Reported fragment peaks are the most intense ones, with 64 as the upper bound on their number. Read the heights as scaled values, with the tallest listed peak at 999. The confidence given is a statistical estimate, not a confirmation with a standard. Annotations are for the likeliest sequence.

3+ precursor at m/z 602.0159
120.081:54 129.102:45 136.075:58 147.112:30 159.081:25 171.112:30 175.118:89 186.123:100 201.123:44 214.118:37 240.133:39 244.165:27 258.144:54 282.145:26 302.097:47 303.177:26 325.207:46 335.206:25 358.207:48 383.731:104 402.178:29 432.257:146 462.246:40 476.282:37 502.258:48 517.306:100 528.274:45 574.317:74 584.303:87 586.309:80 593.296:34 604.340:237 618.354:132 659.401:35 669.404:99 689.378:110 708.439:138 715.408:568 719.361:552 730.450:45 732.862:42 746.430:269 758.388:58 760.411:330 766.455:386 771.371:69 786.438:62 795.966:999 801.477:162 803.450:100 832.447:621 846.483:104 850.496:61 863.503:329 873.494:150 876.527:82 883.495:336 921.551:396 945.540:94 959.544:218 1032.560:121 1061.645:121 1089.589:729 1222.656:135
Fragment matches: 175.118 y1; 186.123 a2; 214.118 b2; 358.207 y7 2+; 517.306 y5; 618.354 y6; 715.408 y7; 746.430 y14 2+; 786.438 y8; 795.966 y15 2+; 883.495 y9; 921.551 b8
Rank 1: NVVLRPLEPAPTSALAR
Assignment confidence: 0.99
PTMs: none; Chemical formula: C80H138N24O23; Share of listed intensity explained: 33%; Bond coverage: 8 of 16

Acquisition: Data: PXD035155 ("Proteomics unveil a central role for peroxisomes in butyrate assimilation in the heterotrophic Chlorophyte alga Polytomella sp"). The sample comes from Polytomella sp. SAG 198.80. Recorded for this sample: strain: SAG 198.80; material: cells; medium: HBP medium with butyrate (1 gC/L); time: exponential growth phase. Digestion enzyme: trypsin. Measurements were performed with Q Exactive HF as the instrument.